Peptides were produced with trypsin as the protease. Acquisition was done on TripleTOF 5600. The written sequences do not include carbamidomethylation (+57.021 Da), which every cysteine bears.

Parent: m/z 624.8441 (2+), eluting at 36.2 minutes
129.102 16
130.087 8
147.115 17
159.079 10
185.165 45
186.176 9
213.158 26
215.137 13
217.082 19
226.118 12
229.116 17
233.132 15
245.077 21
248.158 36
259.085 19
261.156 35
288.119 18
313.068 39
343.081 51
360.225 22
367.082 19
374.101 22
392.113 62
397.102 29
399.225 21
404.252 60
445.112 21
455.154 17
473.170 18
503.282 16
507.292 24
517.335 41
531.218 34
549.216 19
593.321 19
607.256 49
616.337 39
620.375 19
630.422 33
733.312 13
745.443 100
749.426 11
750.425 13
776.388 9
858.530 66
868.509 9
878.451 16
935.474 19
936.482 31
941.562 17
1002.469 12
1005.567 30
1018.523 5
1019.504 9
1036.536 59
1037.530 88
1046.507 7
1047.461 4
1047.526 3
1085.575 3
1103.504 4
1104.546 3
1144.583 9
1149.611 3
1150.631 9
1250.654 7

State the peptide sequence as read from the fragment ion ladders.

Precursor: m/z 624.8441; charge: 2+; neutral mass: 1247.674 Da.

y series (read from the C-terminus; start 19.018, water plus a proton):
y1 147.115: +128.097 = K
y2 261.156: +114.041 = N
y3 360.225: +99.069 = V
y4 507.292: +147.067 = F
y5 620.375: +113.083 = L/I
y6 749.426: +129.051 = E
y7 878.451: +129.025 = E
y8 935.474: +57.023 = G
y9 1036.536: +101.062 = T
y10 1149.611: +113.075 = L/I
Taking the last y ion from MH+ leaves 99.07 = V

We match the spectrum to VLTGEELFVNK, calculated mass 1247.676 Da. The masses do not tell L from I, so that choice is not read from the ladders.

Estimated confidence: confident, 99%
Matched peaks: 1036.54: y9 | 185.17: a2 | 616.34: precursor-NH3²⁺ | 261.16: y2 | 213.16: b2 | 507.29: y4 | 360.23: y3 | 935.47: y8 | 620.38: y5 | 288.12: internal-TGE | 147.12: y1 | 878.45: y7 | 129.10: y1-H2O | 749.43: y6 | 1019.50: y9-NH3 | 130.09: y1-NH3 | 1018.52: y9-H2O | 1149.61: y10